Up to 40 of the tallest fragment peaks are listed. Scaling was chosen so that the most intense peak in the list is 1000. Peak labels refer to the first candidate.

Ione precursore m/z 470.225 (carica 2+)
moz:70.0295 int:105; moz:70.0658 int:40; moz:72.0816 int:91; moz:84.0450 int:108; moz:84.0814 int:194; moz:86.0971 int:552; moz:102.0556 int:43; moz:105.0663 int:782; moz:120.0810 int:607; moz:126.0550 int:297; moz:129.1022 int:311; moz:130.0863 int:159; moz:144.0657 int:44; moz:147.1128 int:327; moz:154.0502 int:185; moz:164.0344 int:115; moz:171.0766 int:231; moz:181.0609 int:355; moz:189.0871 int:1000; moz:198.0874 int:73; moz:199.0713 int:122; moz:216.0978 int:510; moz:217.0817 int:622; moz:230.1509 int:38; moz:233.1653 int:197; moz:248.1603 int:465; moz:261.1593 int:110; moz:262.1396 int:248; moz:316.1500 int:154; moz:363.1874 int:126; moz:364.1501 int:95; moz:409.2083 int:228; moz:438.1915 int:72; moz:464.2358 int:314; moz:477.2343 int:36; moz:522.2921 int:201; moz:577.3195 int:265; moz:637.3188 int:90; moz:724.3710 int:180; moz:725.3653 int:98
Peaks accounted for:
147.1128: y1
262.1396: y2
409.2083: y3
522.2921: y4
637.3188: y5
216.0978: b2
129.1022: y1-18
130.0863: y1-17
198.0874: b2-18
199.0713: b2-17
316.1500: int. SDL
84.0450: immonium Q-17
84.0814: immonium K-17
86.0971: immonium L/I
120.0810: immonium F
Ranked matches:
* SQSDLFDK | 0.99
Share of listed intensity explained: 40%
Bond coverage: 6 of 7
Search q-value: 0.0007
Protein match: Type IV secretion system protein CagE (cagE, Q48252)
Location: 406-413
Taxon: Helicobacter pylori
Neutral mass: 938.435 Da
Apparently also in the isolation window: SEFLTDTK [z=2] - b2 217.0817, y2 248.1603, y3 363.1874, b3 364.1501, y4 464.2358, b4 477.2343, y5 577.3195

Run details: Digest: trypsin.